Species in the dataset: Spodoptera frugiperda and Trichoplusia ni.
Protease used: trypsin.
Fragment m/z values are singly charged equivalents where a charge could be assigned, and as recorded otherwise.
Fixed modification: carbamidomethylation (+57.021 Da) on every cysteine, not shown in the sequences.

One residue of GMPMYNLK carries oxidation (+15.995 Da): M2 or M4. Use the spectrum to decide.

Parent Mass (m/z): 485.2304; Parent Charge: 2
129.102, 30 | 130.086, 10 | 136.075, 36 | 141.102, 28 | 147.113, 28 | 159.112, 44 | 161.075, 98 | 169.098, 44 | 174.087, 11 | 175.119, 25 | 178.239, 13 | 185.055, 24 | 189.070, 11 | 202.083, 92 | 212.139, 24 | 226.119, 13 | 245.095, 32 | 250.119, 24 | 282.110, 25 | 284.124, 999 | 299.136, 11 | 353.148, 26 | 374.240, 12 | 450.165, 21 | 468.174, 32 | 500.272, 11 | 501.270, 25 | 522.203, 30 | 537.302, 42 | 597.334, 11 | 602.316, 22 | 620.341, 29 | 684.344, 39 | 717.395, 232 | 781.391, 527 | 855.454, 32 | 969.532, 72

Localization to M4 is in line with b2+ at 189.070, y5+ at 684.344 and y6+ at 781.391; localization to M2 is not. Site assignment: M4 (GMPM[Oxidation]YNLK).

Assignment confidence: 99%
Assigned peaks:
- y6+, 781.391
- y6-CH4SO+, 717.395
- a2+, 161.075
- y4+, 537.302
- y5+, 684.344
- imm. Y, 136.075
- internal-PM[Oxidation]YN, 522.203
- y1-H2O+, 129.102
- y5-CH4SO+, 620.341
- y1+, 147.113
- y3+, 374.240
- b2+, 189.070
- y1-NH3+, 130.086